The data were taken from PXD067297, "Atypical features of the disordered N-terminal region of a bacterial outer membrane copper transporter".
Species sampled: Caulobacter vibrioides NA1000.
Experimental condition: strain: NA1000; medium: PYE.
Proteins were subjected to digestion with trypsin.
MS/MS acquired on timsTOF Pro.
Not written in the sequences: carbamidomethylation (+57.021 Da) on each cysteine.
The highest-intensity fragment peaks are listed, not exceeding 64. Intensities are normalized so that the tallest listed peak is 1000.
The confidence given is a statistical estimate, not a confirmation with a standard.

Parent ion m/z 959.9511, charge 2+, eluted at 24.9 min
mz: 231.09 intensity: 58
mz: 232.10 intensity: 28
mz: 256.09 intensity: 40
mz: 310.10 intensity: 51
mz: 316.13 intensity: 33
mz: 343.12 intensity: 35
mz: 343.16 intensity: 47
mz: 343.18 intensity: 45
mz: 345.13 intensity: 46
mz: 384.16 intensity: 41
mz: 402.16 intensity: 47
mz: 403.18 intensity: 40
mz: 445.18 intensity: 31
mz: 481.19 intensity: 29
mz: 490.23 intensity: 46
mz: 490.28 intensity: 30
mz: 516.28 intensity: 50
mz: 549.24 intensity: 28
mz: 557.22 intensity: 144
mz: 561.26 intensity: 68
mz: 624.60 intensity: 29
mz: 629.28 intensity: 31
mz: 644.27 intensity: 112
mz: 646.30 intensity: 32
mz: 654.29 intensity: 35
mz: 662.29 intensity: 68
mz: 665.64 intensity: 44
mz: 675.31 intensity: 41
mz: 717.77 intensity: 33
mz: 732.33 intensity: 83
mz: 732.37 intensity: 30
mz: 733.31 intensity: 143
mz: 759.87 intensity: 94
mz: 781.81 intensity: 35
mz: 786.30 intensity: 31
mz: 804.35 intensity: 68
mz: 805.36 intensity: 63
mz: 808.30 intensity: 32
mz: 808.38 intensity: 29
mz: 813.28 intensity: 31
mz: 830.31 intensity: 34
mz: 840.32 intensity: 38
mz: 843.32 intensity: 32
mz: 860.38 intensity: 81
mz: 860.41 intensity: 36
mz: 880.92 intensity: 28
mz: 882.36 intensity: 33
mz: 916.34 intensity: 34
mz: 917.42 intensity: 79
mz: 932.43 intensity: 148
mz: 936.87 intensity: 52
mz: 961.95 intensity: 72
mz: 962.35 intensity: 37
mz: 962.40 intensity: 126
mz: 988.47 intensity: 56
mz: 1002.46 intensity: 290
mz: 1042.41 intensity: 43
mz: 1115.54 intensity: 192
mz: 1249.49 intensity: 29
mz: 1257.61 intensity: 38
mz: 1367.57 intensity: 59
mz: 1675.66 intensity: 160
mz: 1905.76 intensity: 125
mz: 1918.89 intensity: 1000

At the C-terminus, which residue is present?
R, arginine.

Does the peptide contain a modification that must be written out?
No, none.

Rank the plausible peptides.
SADQPYAAIAAQQDGQER [0.99]

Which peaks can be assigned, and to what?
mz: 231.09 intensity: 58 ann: ?
mz: 232.10 intensity: 28 ann: ?
mz: 256.09 intensity: 40 ann: b(3)-H2O
mz: 310.10 intensity: 51 ann: ?
mz: 316.13 intensity: 33 ann: ?
mz: 343.12 intensity: 35 ann: ?
mz: 343.16 intensity: 47 ann: ?
mz: 343.18 intensity: 45 ann: ?
mz: 345.13 intensity: 46 ann: ?
mz: 384.16 intensity: 41 ann: ?
mz: 402.16 intensity: 47 ann: b(4)
mz: 403.18 intensity: 40 ann: ?
mz: 445.18 intensity: 31 ann: ?
mz: 481.19 intensity: 29 ann: ?
mz: 490.23 intensity: 46 ann: ?
mz: 490.28 intensity: 30 ann: ?
mz: 516.28 intensity: 50 ann: internal PYAAI
mz: 549.24 intensity: 28 ann: ?
mz: 557.22 intensity: 144 ann: ?
mz: 561.26 intensity: 68 ann: ?
mz: 624.60 intensity: 29 ann: ?
mz: 629.28 intensity: 31 ann: ?
mz: 644.27 intensity: 112 ann: b(6)-H2O
mz: 646.30 intensity: 32 ann: ?
mz: 654.29 intensity: 35 ann: ?
mz: 662.29 intensity: 68 ann: b(6)
mz: 665.64 intensity: 44 ann: ?
mz: 675.31 intensity: 41 ann: ?
mz: 717.77 intensity: 33 ann: ?
mz: 732.33 intensity: 83 ann: y(6)
mz: 732.37 intensity: 30 ann: ?
mz: 733.31 intensity: 143 ann: b(7)
mz: 759.87 intensity: 94 ann: ?
mz: 781.81 intensity: 35 ann: ?
mz: 786.30 intensity: 31 ann: ?
mz: 804.35 intensity: 68 ann: b(8)
mz: 805.36 intensity: 63 ann: ?
mz: 808.30 intensity: 32 ann: ?
mz: 808.38 intensity: 29 ann: ?
mz: 813.28 intensity: 31 ann: ?
mz: 830.31 intensity: 34 ann: ?
mz: 840.32 intensity: 38 ann: ?
mz: 843.32 intensity: 32 ann: ?
mz: 860.38 intensity: 81 ann: y(7)
mz: 860.41 intensity: 36 ann: ?
mz: 880.92 intensity: 28 ann: y(16)²⁺
mz: 882.36 intensity: 33 ann: ?
mz: 916.34 intensity: 34 ann: ?
mz: 917.42 intensity: 79 ann: b(9)
mz: 932.43 intensity: 148 ann: ?
mz: 936.87 intensity: 52 ann: ?
mz: 961.95 intensity: 72 ann: ?
mz: 962.35 intensity: 37 ann: ?
mz: 962.40 intensity: 126 ann: ?
mz: 988.47 intensity: 56 ann: b(10)
mz: 1002.46 intensity: 290 ann: y(9)
mz: 1042.41 intensity: 43 ann: ?
mz: 1115.54 intensity: 192 ann: y(10)
mz: 1249.49 intensity: 29 ann: ?
mz: 1257.61 intensity: 38 ann: y(12)
mz: 1367.57 intensity: 59 ann: ?
mz: 1675.66 intensity: 160 ann: ?
mz: 1905.76 intensity: 125 ann: ?
mz: 1918.89 intensity: 1000 ann: parent

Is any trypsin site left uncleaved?
There are none.

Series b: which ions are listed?
b4, b6, b7, b8, b9 and b10.

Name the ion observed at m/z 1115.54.
The peak at m/z 1115.54 is y(10): the last 10 residues (IAAQQDGQER), charge 1+.